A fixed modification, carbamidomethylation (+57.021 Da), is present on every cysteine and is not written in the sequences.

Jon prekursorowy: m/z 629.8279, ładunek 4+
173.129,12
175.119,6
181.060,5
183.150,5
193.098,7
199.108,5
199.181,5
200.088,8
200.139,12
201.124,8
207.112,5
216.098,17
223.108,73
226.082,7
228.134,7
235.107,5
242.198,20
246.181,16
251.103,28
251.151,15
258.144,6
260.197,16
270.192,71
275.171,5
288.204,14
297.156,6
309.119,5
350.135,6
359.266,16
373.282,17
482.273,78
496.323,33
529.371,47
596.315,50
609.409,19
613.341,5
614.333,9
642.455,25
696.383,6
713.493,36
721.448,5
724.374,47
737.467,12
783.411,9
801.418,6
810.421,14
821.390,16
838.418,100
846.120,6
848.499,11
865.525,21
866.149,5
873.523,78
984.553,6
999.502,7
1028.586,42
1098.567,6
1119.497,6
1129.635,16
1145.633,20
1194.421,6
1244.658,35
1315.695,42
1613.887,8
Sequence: RLPDNQNISYADTYQQLHLVK 99%
Modifications: none
Elemental formula: C111H174N32O35
Monoisotopic mass: 2515.2819 Da
Precursor mass error: +0.2 ppm
Share of listed intensity explained: 67%
Source protein: Late endosomal/lysosomal adaptor and MAPK and MTOR activator 4 (G4V5W4)
Location: 99-119
Protein's organism: Schistosoma mansoni
Measured neutral mass: 2515.282 Da
Peak annotations:
173.129,12 [internal IS-28]
175.119,6 [b3-18(2+)]
181.060,5 [unassigned]
183.150,5 [unassigned]
193.098,7 [unassigned]
199.108,5 [unassigned]
199.181,5 [unassigned]
200.088,8 [unassigned]
200.139,12 [internal NI-28]
201.124,8 [internal IS]
207.112,5 [internal YA-28]
216.098,17 [unassigned]
223.108,73 [internal SY-28]
226.082,7 [unassigned]
228.134,7 [internal NI]
235.107,5 [internal YA]
242.198,20 [a2]
246.181,16 [y2]
251.103,28 [internal SY]
251.151,15 [internal LH]
258.144,6 [unassigned]
260.197,16 [unassigned]
270.192,71 [b2]
275.171,5 [unassigned]
288.204,14 [unassigned]
297.156,6 [unassigned]
309.119,5 [unassigned]
350.135,6 [internal YAD]
359.266,16 [y3]
373.282,17 [unassigned]
482.273,78 [b4]
496.323,33 [y4]
529.371,47 [unassigned]
596.315,50 [b5]
609.409,19 [y5]
613.341,5 [unassigned]
614.333,9 [unassigned]
642.455,25 [unassigned]
696.383,6 [a6]
713.493,36 [unassigned]
721.448,5 [unassigned]
724.374,47 [b6]
737.467,12 [y6]
783.411,9 [unassigned]
801.418,6 [unassigned]
810.421,14 [a7]
821.390,16 [b7-17]
838.418,100 [b7]
846.120,6 [unassigned]
848.499,11 [y7-17]
865.525,21 [y7]
866.149,5 [unassigned]
873.523,78 [unassigned]
984.553,6 [unassigned]
999.502,7 [unassigned]
1028.586,42 [y8]
1098.567,6 [unassigned]
1119.497,6 [unassigned]
1129.635,16 [y9]
1145.633,20 [unassigned]
1194.421,6 [unassigned]
1244.658,35 [y10]
1315.695,42 [y11]
1613.887,8 [unassigned]

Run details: The sample was obtained from Schistosoma mansoni. Conditions of this sample: material: esophageal fragment; time: adult, 45 days after mouse infection. The proteins underwent trypsin digestion.